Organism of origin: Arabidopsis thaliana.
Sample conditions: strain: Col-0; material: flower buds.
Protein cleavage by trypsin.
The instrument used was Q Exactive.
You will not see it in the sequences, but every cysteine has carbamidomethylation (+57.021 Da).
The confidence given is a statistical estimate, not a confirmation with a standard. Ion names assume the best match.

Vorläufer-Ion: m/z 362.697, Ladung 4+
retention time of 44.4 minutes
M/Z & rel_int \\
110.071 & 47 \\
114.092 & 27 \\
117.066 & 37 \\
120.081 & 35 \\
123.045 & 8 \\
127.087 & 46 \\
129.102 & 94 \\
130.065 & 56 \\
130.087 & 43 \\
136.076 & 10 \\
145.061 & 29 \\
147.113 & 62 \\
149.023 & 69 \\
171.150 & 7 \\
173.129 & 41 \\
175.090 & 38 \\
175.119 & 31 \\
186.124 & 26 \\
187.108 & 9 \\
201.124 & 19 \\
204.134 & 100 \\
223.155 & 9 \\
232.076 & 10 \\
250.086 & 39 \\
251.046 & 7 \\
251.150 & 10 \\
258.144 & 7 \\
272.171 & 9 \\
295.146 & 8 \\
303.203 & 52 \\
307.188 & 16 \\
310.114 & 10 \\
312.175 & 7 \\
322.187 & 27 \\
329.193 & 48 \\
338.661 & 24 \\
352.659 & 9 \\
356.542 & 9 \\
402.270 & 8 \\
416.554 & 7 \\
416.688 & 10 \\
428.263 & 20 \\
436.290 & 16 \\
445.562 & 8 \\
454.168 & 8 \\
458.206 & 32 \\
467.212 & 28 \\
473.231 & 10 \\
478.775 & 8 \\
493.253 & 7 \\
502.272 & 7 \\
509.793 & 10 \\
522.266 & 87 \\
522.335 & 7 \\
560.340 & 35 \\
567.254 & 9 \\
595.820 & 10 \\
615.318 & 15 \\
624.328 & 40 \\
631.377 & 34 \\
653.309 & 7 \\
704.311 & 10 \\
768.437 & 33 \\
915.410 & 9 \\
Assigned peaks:
147.113: y1
204.134: y2
303.203: y3
402.270: y4
560.340: y6
631.377: y7
768.437: y8
509.793: y10++
595.820: y12++
624.328: y13++
416.554: y13+++
445.562: y14+++
201.124: b2
258.144: b3
567.254: b6
473.231: b10++
129.102: y1-H2O
130.087: y1-NH3
186.124: y2-H2O
187.108: y2-NH3
307.188: y7-H2O++
615.318: y13-H2O++
173.129: a2
310.114: int(GDH)
322.187: int(IHA)
110.071: imm(H)
Match: LSGGDHIHAGTVVGK
Match confidence: secure, 99%
Molecular formula: C62H102N20O20
Calculated monoisotopic mass: 1446.7579 Da
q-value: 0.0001
Protein: Ribulose bisphosphate carboxylase large chain (rbcL, O03042)
Residues: 320-334
Organism: Arabidopsis thaliana
Residues the ladder does not order: G4-D5